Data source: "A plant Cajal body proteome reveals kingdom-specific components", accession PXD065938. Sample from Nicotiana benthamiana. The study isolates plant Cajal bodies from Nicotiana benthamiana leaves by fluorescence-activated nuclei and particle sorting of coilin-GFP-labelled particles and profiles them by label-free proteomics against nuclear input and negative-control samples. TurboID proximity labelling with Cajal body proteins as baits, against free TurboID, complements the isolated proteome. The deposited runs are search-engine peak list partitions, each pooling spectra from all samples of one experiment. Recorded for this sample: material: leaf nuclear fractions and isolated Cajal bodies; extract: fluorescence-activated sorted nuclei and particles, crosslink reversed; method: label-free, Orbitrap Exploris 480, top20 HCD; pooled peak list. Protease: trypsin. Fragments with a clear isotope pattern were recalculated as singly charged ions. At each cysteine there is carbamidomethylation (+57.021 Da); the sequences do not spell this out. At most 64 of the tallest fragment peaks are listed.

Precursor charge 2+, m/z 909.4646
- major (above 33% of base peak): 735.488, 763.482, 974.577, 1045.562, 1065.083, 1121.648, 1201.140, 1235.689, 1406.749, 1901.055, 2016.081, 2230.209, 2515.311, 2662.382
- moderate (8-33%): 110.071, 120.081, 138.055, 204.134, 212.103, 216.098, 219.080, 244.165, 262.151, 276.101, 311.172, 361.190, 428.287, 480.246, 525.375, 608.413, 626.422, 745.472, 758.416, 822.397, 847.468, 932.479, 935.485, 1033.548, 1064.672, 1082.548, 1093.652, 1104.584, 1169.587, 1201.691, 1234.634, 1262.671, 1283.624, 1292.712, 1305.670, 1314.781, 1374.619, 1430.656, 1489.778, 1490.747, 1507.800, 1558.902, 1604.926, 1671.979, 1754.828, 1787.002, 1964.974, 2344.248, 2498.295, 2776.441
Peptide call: NTIGQAEAWFSANPLAK, 90%
Mods: none
Elemental formula: C82H124N22O25
Theoretical neutral mass: 1816.9108 Da
Bonds covered: 5 of 16
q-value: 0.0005
Fragment assignments:
mz,ion
1104.584,y10
847.468,y8
1033.548,y9
216.098,b2
428.287,y4
311.172,b3-H2O
120.081,imm. F